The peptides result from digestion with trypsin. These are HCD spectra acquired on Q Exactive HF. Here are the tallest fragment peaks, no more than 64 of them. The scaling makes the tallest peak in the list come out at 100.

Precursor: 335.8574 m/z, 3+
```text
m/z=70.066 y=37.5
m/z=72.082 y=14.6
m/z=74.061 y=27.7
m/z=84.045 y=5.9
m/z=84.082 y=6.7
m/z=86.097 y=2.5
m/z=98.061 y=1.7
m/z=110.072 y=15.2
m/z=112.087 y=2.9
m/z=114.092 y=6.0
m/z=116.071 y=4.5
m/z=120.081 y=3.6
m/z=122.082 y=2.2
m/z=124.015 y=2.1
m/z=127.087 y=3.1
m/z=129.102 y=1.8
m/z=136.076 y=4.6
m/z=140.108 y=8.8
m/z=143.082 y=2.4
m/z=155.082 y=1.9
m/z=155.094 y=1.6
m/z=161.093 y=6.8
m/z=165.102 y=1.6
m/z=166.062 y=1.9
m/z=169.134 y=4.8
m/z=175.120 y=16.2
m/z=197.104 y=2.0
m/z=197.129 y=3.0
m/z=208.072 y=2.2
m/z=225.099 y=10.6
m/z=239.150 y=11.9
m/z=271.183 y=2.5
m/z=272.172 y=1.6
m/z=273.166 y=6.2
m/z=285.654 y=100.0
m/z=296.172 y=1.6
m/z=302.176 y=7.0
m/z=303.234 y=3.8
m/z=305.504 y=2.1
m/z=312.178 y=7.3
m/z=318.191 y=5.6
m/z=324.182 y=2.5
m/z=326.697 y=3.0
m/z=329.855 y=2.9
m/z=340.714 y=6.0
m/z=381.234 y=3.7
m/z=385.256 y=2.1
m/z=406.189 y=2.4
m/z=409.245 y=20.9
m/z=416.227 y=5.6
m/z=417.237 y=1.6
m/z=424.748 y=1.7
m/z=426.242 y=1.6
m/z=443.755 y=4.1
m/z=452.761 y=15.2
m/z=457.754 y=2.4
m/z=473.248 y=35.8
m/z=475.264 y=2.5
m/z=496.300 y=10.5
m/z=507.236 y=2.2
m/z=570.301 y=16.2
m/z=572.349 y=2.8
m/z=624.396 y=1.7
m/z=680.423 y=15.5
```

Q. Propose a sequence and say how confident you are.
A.
* TSHK(prop)K(prop)HR (90%)

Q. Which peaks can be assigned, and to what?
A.
74.061  a1
409.245  y5^2
175.120  y1
680.423  y4
452.761  y6^2
110.072  imm. H
496.300  y3
312.178  y2
302.176  y6^3
161.093  a2
273.166  y5^3
340.714  y4^2
416.227  b6^2
443.755  y6-18^2
112.087  imm. R-17
329.855  prec-18^3